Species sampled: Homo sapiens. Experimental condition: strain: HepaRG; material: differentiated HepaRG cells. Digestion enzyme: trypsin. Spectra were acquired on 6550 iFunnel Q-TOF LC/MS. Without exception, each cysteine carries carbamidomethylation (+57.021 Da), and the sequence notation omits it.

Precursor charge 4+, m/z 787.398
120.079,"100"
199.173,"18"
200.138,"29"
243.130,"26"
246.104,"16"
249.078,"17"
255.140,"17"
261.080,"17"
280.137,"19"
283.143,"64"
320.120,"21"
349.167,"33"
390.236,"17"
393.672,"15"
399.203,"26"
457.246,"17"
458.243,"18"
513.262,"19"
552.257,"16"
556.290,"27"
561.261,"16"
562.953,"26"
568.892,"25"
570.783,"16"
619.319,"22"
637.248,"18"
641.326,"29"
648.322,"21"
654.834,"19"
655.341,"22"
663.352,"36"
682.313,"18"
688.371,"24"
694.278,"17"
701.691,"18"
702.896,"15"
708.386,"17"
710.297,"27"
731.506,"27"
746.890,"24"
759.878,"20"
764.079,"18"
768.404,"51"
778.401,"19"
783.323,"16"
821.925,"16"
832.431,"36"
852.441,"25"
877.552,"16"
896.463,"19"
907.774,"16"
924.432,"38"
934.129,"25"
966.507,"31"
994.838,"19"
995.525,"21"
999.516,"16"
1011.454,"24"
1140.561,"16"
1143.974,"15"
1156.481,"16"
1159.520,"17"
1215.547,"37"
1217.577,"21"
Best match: FQEHLQLQNLGINPANIGFSTLTMESDK at M+1, probability 70%
Neutral mass: 3145.563 Da (M+1 peak)
Annotated peaks:
120.079	immonium F
349.167	y3
561.261	b9-NH3²⁺
654.834	b11²⁺
655.341	b11²⁺+i
710.297	y6
759.878	b13-NH3²⁺
768.404	b13²⁺
852.441	b15²⁺
896.463	b7
924.432	y8
1011.454	y9
1215.547	y11